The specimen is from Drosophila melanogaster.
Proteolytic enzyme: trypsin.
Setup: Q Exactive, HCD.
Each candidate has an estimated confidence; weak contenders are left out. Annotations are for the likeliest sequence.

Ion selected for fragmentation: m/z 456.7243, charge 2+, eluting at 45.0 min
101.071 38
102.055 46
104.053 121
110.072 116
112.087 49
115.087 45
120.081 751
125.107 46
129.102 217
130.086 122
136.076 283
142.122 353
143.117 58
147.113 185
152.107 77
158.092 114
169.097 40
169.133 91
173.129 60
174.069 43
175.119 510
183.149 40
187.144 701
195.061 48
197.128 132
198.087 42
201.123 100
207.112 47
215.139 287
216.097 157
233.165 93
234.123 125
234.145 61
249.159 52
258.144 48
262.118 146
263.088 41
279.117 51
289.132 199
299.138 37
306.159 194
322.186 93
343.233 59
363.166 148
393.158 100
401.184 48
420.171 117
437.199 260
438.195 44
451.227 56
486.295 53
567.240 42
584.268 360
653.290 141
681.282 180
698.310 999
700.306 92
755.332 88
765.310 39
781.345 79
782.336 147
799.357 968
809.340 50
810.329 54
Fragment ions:
- 175.119: y1
- 306.159: y2
- 437.199: y3
- 584.268: y4
- 698.310: y5
- 799.357: y6
- 215.139: b2
- 158.092: y1-NH3
- 289.132: y2-NH3
- 420.171: y3-NH3
- 567.240: y4-NH3
- 681.282: y5-NH3
- 781.345: y6-H2O
- 782.336: y6-NH3
- 197.128: b2-H2O
- 187.144: a2
- 198.087: internal-TN-H2O
- 216.097: internal-TN
- 234.123: internal-NF-CO
- 262.118: internal-NF
- 263.088: internal-MM
- 279.117: internal-FM
- 363.166: internal-TNF
- 393.158: internal-NFM
- 104.053: imm(M)
- 112.087: imm(R-NH3)
- 120.081: imm(F)
Top hit: ITNFMMR
Confidence: 99%
Also possible: n/a
Modifications: none | Chemical formula: C39H65N11O10S2 | Monoisotopic mass: 911.4357 Da | Precursor mass error: -1.8 ppm | Intensity explained: 69%